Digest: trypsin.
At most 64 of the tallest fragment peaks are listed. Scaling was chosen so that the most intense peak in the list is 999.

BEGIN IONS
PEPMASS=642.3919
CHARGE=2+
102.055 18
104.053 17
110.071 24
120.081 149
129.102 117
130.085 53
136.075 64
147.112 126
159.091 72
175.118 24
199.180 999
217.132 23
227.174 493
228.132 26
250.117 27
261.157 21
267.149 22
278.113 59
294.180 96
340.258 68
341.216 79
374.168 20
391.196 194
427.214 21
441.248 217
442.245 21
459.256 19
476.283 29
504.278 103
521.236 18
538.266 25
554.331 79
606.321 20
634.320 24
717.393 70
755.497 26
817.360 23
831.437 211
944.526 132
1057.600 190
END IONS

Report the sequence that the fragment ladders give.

The precursor ion at m/z 642.3919 carries charge 2+, so its neutral mass is 1282.769 Da.

Starting from water plus a proton (19.018), the y series reads from the C-terminus:
y1 147.112: +128.094 = K
y2 294.180: +147.068 = F
y3 441.248: +147.068 = F
y4 554.331: +113.083 = L/I
y5 717.393: +163.062 = Y
y6 831.437: +114.044 = N
y7 944.526: +113.089 = L/I
y8 1057.600: +113.074 = L/I
MH+ exceeds the last y ion by 226.18, corresponding to a gap consistent with L/I + L/I

b series read N-terminus first; origin at a proton (1.007):
b2 227.174: +226.167 = a gap consistent with L/I + L/I
b3 340.258: +113.084 = L/I

What the steps support is <226.167>LLNYLFFK; they leave the rest open. Leu and Ile weigh the same, so both are written L.

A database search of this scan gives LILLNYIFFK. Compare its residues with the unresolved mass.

226.167: LI, 226.168 by calculation
Calculated mass 1282.769 Da; observed 1282.769 Da.

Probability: 99%
Identified fragments: imm. F (120.081); y1-H2O (129.102); y1-NH3 (130.085); imm. Y (136.075); y1 (147.112); a2 (199.180); b2 (227.174); int LN (228.132); int NY-CO (250.117); int IF (261.157); int NY (278.113); y2 (294.180); b3 (340.258); int LLN (341.216); int LNY (391.196); y3 (441.248); int LLNY (504.278); int NYIF (538.266); y4 (554.331); y5 (717.393); y6 (831.437); y7 (944.526); y8 (1057.600)